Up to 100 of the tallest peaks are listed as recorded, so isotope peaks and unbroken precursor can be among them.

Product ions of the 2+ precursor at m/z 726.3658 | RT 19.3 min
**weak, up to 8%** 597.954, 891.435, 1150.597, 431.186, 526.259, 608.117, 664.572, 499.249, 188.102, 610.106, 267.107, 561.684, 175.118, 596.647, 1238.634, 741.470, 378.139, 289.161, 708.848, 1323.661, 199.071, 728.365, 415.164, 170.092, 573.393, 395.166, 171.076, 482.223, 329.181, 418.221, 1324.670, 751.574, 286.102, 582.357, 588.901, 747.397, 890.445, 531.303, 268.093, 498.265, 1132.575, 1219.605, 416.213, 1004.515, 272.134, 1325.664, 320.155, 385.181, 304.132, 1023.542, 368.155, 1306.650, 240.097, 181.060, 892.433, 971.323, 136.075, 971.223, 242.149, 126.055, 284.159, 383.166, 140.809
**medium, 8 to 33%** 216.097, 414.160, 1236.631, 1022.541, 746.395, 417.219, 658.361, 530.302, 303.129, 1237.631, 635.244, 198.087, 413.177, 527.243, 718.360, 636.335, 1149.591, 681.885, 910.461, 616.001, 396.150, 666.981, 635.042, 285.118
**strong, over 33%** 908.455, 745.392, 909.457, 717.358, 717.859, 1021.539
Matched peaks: 175.118 -> y1, 289.161 -> y2, 417.219 -> y3, 530.302 -> y4, 658.361 -> y5, 745.392 -> y6, 908.455 -> y7, 1021.539 -> y8, 1149.591 -> y9, 1236.631 -> y10, 1323.661 -> y11, 216.097 -> b2, 303.129 -> b3, 431.186 -> b4, 272.134 -> y2-NH3, 728.365 -> y6-NH3, 890.445 -> y7-H2O, 891.435 -> y7-NH3, 1004.515 -> y8-NH3, 1132.575 -> y9-NH3, 1219.605 -> y10-NH3, 198.087 -> b2-H2O, 199.071 -> b2-NH3, 285.118 -> b3-H2O, 286.102 -> b3-NH3, 413.177 -> b4-H2O, 414.160 -> b4-NH3, 526.259 -> b5-H2O, 527.243 -> b5-NH3, 188.102 -> a2, 717.358 -> precursor-H2O++, 242.149 -> internal QI, 329.181 -> internal SQI, 416.213 -> internal SSQI, 136.075 -> imm Y, 304.132 -> b3 isotope, 415.164 -> b4-NH3 isotope, 418.221 -> y3 isotope, 531.303 -> y4 isotope, 717.859 -> precursor-H2O++ isotope, 718.360 -> precursor-H2O++ 2nd isotope, 746.395 -> y6 isotope, 747.397 -> y6 2nd isotope, 892.433 -> y7-NH3 isotope, 909.457 -> y7 isotope, 910.461 -> y7 2nd isotope, 1022.541 -> y8 isotope, 1023.542 -> y8 2nd isotope, 1150.597 -> y9 isotope, 1237.631 -> y10 isotope, 1238.634 -> y10 2nd isotope, 1324.670 -> y11 isotope, 1325.664 -> y11 2nd isotope
Hits:
1. QSSQIYSQIQNR, 99%
Modified residues: none
Chemical formula: C60H98N20O22
Calculated mass: 1450.7165 Da
Error: +0.4 ppm
Backbone bonds with an ion: 11 of 11
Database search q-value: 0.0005
Protein's organism: Spironucleus salmonicida
Stretches of unproven order: none

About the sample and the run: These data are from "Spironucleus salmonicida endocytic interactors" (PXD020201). The sample was taken from Spironucleus salmonicida. Native anti-HA co-immunoprecipitation from wild-type and HA-CHC transgenic S. salmonicida trophozoites without cross-linking; SDS-PAGE, Instant blue staining, in-gel trypsin digestion; label-free LC-MS/MS on Orbitrap Fusion Lumos; Scaffold spectral-count filtering. Protein cleavage by trypsin. The spectra were recorded on Orbitrap Fusion Lumos.